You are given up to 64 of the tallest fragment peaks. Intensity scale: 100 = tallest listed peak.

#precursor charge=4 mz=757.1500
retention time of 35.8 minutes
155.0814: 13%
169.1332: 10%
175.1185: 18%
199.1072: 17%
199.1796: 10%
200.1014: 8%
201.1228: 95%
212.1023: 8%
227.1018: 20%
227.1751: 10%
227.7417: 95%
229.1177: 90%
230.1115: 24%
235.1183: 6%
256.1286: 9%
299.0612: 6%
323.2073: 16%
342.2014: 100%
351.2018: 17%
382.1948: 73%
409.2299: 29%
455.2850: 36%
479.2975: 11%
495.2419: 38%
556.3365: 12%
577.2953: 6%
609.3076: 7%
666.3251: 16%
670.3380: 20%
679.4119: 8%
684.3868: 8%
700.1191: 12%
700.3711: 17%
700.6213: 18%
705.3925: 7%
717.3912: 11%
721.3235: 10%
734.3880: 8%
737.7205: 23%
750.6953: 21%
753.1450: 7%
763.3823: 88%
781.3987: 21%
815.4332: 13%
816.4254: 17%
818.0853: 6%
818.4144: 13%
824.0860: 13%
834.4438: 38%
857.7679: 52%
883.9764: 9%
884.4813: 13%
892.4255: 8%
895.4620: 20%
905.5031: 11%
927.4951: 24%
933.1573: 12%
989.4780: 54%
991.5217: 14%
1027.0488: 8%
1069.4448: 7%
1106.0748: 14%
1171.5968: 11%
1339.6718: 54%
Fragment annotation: b3 342.2014, a2 201.1228, b2 229.1177, y7 763.3823, y7^2 382.1948, y13 1339.6718, y9 989.4780, y25^3 857.7679, y9^2 495.2419, y16^2 834.4438, b4 455.2850, y3 409.2299, y18^2 927.4951, TQ internal 230.1115, y22^3 737.7205, y23^3 781.3987, PE internal 227.1018, y13^2 670.3380, y26^3 895.4620, y27^4 iso2 700.6213, y1 175.1185, y27^4 iso1 700.3711, PE-28 internal 199.1072, PGPV internal 351.2018, y6 666.3251, y22^2 1106.0748, y19^2 991.5217, y17^2 iso1 884.4813, y24^3 824.0860, b7 815.4332, PG internal 155.0814, b5 556.3365, y27^3 933.1573, y27^4 700.1191, y23^2 1171.5968, IL-28 internal 199.1796, IL internal 227.1751, y17^2 883.9764, b6 684.3868, y8 892.4255, y14^2 734.3880, AQ internal 200.1014, TQ-18 internal 212.1023, y20^2 1027.0488, y5 609.3076, PGPVPE internal 577.2953, PH internal 235.1183
Likeliest peptide: DILITQMGTAQSVSLKPGPVPEPGAEPHR (0.99)
PTMs: none
Molecular formula: C132H217N37O42S
Error: +0.2 ppm
Intensity explained: 82%
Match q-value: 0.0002

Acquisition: Proteolytic enzyme: trypsin. Peptides were fragmented with HCD.